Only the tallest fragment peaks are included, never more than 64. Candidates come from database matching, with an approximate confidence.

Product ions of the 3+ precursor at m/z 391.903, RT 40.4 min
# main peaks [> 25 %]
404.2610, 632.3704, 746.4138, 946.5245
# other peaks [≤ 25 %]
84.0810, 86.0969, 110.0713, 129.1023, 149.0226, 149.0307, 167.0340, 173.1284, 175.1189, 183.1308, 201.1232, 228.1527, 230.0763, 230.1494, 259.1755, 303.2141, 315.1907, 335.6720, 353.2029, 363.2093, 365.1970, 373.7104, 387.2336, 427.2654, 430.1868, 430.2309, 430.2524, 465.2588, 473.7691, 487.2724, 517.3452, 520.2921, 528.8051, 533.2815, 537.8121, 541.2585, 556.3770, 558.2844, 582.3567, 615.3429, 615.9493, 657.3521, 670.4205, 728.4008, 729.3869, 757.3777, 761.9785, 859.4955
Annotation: {"175.1189": "y1", "303.2141": "y2", "404.2610": "y3", "517.3452": "y4", "259.1755": "y4^2", "632.3704": "y5", "746.4138": "y6", "373.7104": "y6^2", "859.4955": "y7", "430.2524": "y7^2", "946.5245": "y8", "473.7691": "y8^2", "537.8121": "y9^2", "657.3521": "b6", "387.2336": "y3-NH3", "615.3429": "y5-NH3", "728.4008": "y6-H2O", "729.3869": "y6-NH3", "365.1970": "y6-NH3^2", "465.2588": "y8-NH3^2", "528.8051": "y9-H2O^2", "173.1284": "internal SL-CO", "201.1232": "internal SL", "230.0763": "internal ND", "230.1494": "internal TK", "84.0810": "imm(K-NH3)", "86.0969": "imm(L/I)"}
Sequence: VKSLNDITKR
Confidence: 0.99
Alternative assignments: none in contention
Modifications: none | Calculated monoisotopic mass: 1172.6877 Da | Matched intensity: 78% | Cleavages seen: 9 of 9 | Neutral mass: 1172.687 Da | Residues whose order the peaks leave open: none

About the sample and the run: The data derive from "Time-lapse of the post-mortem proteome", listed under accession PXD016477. The sample originates from Mus musculus. Recorded for this sample: strain: CBB6F1; material: mandible (dentary); genotype: wild type; treatment: post-mortem at 21 °C; time: 24 h post-mortem. The protease used was trypsin. Measurements were performed with Q Exactive as the instrument.